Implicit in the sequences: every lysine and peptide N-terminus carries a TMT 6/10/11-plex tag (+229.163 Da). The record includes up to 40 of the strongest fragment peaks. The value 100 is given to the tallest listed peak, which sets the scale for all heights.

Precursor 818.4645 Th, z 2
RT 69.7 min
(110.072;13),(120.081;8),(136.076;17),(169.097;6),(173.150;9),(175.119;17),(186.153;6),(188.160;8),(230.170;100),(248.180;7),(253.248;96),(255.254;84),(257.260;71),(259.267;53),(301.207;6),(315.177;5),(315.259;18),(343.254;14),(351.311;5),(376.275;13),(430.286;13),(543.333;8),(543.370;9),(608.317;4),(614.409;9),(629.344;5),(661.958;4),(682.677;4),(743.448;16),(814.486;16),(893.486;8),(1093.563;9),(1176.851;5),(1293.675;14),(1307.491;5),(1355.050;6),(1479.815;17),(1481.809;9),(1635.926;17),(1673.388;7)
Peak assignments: 175.119 is y1+, 608.317 is y5+, 893.486 is y8+, 1093.563 is y10+, 1293.675 is y12+, 343.254 is b1+, 430.286 is b2+, 543.370 is b3+, 614.409 is b4+, 743.448 is b5+, 814.486 is b6+, 315.259 is a1+, 1635.926 is p+, 136.076 is immonium Y, 230.170 is whole tag
Peptide call: ISLAEALTGYNVR
Confidence: 99%
Mods: only the fixed ones
Theoretical neutral mass: 1634.9195 Da
Precursor error: -3.1 ppm
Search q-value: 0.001
Protein: J domain-containing protein (KIW84_015400, A0A9D5BQF5)
Measured neutral mass: 1634.914 Da

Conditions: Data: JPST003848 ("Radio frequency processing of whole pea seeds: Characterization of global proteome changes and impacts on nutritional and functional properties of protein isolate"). In terms of species, the sample is from Lathyrus oleraceus subsp. oleraceus. Experimental condition: material: seed protein isolate. The enzyme used for digestion was trypsin. Data acquired on Q Exactive.